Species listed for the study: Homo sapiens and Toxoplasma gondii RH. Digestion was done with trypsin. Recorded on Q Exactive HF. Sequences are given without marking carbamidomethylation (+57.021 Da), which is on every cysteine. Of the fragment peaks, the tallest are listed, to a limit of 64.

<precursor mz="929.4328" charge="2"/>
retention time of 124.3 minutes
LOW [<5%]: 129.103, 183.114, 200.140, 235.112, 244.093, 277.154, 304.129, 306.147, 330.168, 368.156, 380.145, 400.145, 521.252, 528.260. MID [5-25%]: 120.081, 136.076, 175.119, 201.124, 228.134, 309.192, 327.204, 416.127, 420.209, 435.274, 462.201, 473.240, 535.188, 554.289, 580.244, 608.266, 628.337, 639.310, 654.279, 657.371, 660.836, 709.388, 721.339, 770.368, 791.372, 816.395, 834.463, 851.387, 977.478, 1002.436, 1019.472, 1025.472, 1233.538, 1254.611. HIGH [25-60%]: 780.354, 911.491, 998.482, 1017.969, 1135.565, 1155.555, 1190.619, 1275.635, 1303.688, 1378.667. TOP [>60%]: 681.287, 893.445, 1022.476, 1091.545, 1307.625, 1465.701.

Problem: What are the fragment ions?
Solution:
420.209 y4
580.244 y5
681.287 y6
780.354 y7
893.445 y8
1022.476 y9
1135.565 y10
1307.625 y12
1378.667 y13
1465.701 y14
306.147 b3
608.266 b7
129.103 y1-H2O
462.201 b5-H2O
183.114 int VT-H2O
201.124 int VT
244.093 int AGD
120.081 imm. F

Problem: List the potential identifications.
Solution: SAFSSAGDIELVTCSADK (99%)

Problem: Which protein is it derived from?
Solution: U3 small nucleolar ribonucleoprotein complex-associated protein, putative (BN1205_047710, B9PUT6, Toxoplasma gondii), residues 317 to 334.

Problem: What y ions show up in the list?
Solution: y4, y5, y6, y7, y8, y9, y10, y12, y13 and y14.

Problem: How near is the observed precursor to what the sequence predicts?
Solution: With a calculated m/z of 929.4304, the error comes to +2.6 ppm.

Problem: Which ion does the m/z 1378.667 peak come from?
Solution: m/z 1378.667 is labelled y13, which refers to the last 13 residues (AGDIELVTCSADK), charge 1+.